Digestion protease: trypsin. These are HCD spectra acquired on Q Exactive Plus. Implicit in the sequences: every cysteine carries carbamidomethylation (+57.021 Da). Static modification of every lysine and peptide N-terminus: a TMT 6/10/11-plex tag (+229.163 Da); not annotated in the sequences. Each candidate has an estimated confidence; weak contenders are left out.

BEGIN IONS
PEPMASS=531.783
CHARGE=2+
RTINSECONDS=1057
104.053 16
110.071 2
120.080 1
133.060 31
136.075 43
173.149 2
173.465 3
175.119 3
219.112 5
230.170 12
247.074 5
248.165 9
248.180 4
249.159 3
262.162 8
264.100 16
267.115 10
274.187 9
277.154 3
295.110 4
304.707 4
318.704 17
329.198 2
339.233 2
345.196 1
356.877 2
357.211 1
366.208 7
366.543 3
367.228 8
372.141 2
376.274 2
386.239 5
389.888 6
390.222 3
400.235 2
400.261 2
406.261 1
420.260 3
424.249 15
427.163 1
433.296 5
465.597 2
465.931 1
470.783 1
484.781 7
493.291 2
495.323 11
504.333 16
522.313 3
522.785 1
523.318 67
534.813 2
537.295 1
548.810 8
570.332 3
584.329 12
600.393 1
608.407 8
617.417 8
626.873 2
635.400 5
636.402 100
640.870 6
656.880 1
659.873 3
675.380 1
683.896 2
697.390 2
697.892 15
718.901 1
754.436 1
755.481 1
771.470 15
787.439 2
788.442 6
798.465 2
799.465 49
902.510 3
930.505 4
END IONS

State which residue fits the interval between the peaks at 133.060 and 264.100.
The interval measures 131.040 and matches methionine (M), residue mass 131.040.

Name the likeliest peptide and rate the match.
1. HGVLYMN (confidence 0.95)

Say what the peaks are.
[(133.060, "y1"), (264.100, "y2"), (427.163, "y3"), (367.228, "b1"), (424.249, "b2"), (523.318, "b3"), (636.402, "b4"), (318.704, "b4^2"), (799.465, "b5"), (400.235, "b5^2"), (930.505, "b6"), (247.074, "y2-17"), (339.233, "a1"), (495.323, "a3"), (608.407, "a4"), (771.470, "a5"), (902.510, "a6"), (249.159, "internal LY-28"), (267.115, "internal YM-28"), (277.154, "internal LY"), (295.110, "internal YM"), (104.053, "Imm-M"), (110.071, "Imm-H"), (136.075, "Imm-Y"), (230.170, "tag ion")]

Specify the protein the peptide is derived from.
2-nitropropane dioxygenase-like protein (CTHT_0038630, G0S8M6, Chaetomium thermophilum), residues 133 to 139.